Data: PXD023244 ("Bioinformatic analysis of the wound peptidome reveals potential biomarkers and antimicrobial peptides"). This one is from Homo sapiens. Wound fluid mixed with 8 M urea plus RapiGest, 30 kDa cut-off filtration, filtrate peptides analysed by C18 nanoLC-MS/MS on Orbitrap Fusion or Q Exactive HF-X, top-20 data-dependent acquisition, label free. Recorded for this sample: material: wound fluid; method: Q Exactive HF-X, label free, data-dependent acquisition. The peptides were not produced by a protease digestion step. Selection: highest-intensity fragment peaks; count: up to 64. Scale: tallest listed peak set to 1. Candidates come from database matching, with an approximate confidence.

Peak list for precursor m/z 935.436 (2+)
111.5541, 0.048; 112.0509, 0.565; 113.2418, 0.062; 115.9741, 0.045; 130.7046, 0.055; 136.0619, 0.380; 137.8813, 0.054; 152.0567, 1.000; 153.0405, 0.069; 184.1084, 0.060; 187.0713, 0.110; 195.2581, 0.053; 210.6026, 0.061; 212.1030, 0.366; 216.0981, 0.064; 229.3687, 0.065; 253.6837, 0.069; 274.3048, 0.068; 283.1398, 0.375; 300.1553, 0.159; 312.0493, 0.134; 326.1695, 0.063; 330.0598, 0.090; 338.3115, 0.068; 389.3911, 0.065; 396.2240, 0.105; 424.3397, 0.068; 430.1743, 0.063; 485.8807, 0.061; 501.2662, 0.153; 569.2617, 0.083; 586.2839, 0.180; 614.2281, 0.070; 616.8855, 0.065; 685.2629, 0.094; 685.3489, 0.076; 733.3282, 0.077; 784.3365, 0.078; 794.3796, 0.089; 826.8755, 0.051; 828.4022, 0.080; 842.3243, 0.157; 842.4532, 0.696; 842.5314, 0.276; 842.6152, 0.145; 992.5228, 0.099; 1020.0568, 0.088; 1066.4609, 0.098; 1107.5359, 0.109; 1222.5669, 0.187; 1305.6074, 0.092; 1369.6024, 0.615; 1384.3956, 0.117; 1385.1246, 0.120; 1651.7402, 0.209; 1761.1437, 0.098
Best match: DALTNAVAHVDDM(ox)PNALS (confidence 0.99)
Formula: C77H124N22O30S
Matched intensity: 30%
Bonds covered: 9 of 17
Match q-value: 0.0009
Order not shown by the fragments: D1-A2, T4-A6, A8-V10, P14-A16, L17-S18
Peaks accounted for:
501.2662: y5
187.0713: b2
300.1553: b3
586.2839: b6
685.3489: b7
992.5228: b10
1107.5359: b11
1222.5669: b12
1369.6024: b13
1651.7402: b16
569.2617: b6-17
1305.6074: b13-64
283.1398: int PNA
396.2240: int PNAL
430.1743: int M(ox)PNA